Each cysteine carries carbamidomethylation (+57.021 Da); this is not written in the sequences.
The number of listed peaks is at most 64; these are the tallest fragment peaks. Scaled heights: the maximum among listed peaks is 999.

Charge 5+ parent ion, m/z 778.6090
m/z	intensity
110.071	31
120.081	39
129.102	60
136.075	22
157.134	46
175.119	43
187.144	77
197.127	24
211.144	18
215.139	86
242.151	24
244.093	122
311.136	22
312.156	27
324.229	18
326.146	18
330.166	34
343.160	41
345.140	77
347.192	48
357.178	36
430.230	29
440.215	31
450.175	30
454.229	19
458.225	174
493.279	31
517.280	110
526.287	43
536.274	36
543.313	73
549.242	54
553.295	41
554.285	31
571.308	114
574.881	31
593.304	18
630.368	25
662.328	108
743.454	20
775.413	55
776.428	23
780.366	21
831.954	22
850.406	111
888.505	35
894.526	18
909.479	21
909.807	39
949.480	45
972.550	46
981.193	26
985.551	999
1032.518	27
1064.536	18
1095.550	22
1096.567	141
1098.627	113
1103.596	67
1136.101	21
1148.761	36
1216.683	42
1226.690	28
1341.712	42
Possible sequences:
1. AIAAHEADAVTLDAGLVHEAGLTPNNLKPVVAEFYGSK - 60%
Matched peaks: y10 = 1096.567, b9 = 850.406, y1-H2O = 129.102, b24³⁺ = 775.413, a2 = 157.134, b10 = 949.480, y26³⁺+i = 909.807, F immonium = 120.081, H immonium = 110.071, b11-H2O = 1032.518, Y immonium = 136.075, y15²⁺ = 831.954, y26³⁺ = 909.479, y21²⁺ = 1136.101, y4 = 454.229, b6 = 593.304
Probably co-isolated: LTDQLPLIIVCDR [z=2] - y1 = 175.119, b2 = 215.139, b3 = 330.166, y3 = 450.175, b4 = 458.225, y4 = 549.242, b5 = 571.308, y5 = 662.328, y7 = 888.505, b8 = 894.526, y8 = 985.551, y10 = 1226.690

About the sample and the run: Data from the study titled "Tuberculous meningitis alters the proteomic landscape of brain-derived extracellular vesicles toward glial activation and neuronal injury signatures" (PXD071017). Derived from Oryctolagus cuniculus. Experimental condition: material: brain-derived extracellular vesicles. Digested with trypsin. Measured on Orbitrap Exploris 240.